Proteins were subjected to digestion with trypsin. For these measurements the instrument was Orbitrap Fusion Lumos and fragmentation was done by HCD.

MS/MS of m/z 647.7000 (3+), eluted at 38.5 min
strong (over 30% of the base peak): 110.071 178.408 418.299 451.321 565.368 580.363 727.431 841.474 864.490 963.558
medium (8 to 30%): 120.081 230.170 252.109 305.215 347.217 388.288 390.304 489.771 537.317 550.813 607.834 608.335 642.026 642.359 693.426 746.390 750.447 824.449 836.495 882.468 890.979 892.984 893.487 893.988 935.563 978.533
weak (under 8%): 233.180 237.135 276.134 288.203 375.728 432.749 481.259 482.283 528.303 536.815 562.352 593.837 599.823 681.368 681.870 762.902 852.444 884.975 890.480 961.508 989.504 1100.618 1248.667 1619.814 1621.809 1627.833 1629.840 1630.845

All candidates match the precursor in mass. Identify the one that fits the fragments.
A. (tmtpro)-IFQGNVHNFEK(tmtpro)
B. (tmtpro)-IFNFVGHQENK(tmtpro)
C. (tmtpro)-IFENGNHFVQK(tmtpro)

A, (tmtpro)-IFQGNVHNFEK(tmtpro). Matched b and y ions stand at 17 for A, 3 for B and 4 for C.

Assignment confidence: 0.99
Fragment matches: 864.490 [b5], 110.071 [immonium H], 841.474 [y4], 963.558 [b6], 727.431 [y3], 418.299 [b1], 580.363 [y2], 451.321 [y1], 565.368 [b2], 489.771 [y5 2+], 978.533 [y5], 750.447 [b4], 693.426 [b3], 550.813 [b7 2+], 608.335 [b8 2+ isotope], 935.563 [a6], 252.109 [HN internal], 607.834 [b8 2+], 305.215 [intact tag], 836.495 [a5], 390.304 [a1], 824.449 [y4-NH3], 120.081 [immonium F], 642.026 [parent-NH3 3+], 562.352 [y2-H2O], 681.870 [b9 2+ isotope], 961.508 [y5-NH3], 276.134 [FQ internal], 481.259 [y5-NH3 2+], 237.135 [VH internal], 1100.618 [b7], 681.368 [b9 2+], 1248.667 [y8]